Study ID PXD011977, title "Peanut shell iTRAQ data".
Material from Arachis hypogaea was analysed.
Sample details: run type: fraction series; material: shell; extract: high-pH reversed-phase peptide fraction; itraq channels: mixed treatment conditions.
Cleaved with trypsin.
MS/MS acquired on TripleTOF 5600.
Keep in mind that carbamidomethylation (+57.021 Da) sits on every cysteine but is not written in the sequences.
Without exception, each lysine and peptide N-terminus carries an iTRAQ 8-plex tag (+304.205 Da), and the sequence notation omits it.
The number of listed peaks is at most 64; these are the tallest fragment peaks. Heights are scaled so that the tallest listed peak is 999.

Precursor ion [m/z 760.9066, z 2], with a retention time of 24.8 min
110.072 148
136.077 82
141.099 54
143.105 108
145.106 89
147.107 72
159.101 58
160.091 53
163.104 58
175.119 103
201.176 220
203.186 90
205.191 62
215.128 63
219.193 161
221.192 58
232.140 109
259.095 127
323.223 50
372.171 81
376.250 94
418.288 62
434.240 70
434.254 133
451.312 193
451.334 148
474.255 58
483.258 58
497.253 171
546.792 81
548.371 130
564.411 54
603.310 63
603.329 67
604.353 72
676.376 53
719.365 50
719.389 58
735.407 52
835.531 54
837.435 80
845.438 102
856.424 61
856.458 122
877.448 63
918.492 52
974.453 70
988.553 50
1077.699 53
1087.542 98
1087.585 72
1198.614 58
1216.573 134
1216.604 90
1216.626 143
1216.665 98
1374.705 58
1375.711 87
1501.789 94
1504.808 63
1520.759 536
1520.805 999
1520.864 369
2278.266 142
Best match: EIELEELEGR
Reliability: 90%
Mods: only the fixed ones
Calculated mass: 1519.8037 Da
Mass error: -3.3 ppm
Explained intensity: 24%
Cleavages seen: 5 of 9
Order not fixed by the main ion series: I2-E3, L4-E5, E6-E8
Annotation: 175.119 -> y1, 232.140 -> y2, 603.310 -> y5, 845.438 -> y7, 1087.542 -> y9, 434.254 -> b1, 676.376 -> b3, 918.492 -> b5, 1520.805 -> prec